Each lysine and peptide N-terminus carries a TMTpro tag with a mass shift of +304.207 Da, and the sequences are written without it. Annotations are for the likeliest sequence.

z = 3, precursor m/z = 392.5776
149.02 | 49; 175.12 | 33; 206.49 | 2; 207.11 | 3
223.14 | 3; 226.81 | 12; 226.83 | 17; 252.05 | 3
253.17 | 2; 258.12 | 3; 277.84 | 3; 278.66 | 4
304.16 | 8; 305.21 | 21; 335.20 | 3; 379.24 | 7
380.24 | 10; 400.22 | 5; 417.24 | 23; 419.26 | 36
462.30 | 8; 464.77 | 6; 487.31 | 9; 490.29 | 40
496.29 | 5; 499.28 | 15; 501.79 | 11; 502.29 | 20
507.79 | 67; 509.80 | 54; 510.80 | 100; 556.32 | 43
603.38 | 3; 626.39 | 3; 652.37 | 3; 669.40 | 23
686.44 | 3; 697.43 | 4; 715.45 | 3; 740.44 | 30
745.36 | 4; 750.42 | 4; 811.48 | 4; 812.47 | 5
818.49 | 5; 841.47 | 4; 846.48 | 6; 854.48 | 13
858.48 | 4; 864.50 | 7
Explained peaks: 175.12 is y1+ | 304.16 is y2+ | 417.24 is y3+ | 686.44 is y5+ | 379.24 is y6++ | 419.26 is b1+ | 490.29 is b2+ | 603.38 is b3+ | 380.24 is b4++ | 400.22 is y3-NH3+ | 556.32 is y4-NH3+ | 278.66 is y4-NH3++ | 669.40 is y5-NH3+ | 335.20 is y5-NH3++ | 740.44 is y6-NH3+ | 462.30 is a2+ | 305.21 is intact tag
Top hit: NAIRLER
Estimated confidence: 0.99
PTMs: only the fixed ones | Formula: C44[13C]7H91N15[15N]2O14 | Monoisotopic mass: 1174.7107 Da | Mass error: +0.2 ppm | Cleavages seen: 6 of 6 | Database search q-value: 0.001 | Residues the ladder does not order: none

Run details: For digestion, trypsin was used. Instrument for these spectra: Orbitrap Fusion Lumos.